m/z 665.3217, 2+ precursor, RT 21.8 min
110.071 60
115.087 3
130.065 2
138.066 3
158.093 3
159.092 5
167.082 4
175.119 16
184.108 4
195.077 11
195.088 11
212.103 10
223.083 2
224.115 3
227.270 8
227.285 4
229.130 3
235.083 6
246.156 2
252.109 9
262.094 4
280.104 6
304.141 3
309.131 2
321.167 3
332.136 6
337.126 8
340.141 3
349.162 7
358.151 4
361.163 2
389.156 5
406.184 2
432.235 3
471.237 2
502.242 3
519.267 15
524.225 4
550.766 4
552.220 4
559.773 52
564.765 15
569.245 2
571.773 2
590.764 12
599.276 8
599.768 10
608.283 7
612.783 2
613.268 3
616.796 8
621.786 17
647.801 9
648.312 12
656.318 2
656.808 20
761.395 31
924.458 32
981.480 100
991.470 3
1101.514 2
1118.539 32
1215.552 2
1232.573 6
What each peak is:
y1	175.119
y2	246.156
y3	432.235
y4	519.267
y5	648.312
y6	761.395
y7	924.458
y8	981.480
y9	1118.539
y9^2+	559.773
y10	1232.573
y10^2+	616.796
b2	212.103
b3	349.162
b4	406.184
b5	569.245
y1-17	158.093
y2-17	229.130
y4-17	502.242
y9-17	1101.514
y9-18^2+	550.766
y10-17	1215.552
y10-17^2+	608.283
b2-17	195.077
b3-17	332.136
b4-17	389.156
b5-17	552.220
a2	184.108
a3	321.167
prec-18^2+	656.318
prec-17^2+	656.808
internal-HG	195.088
internal-NH-28	224.115
internal-NH	252.109
internal-NHG	309.131
internal-HGY	358.151
internal-HGYL	471.237
Imm-H	110.071
Imm-W	159.092
Hits:
1) PNHGYLESWAR	confident, 99%
Modifications: none
Elemental formula: C60H84N18O17
Calculated monoisotopic mass: 1328.6262 Da
Precursor error: +2.0 ppm
Explained intensity: 78%
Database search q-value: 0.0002
Neutral mass: 1328.629 Da
Stretches of unproven order: none

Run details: Enzymatic digestion was performed using trypsin. MS2 fragmentation method: HCD.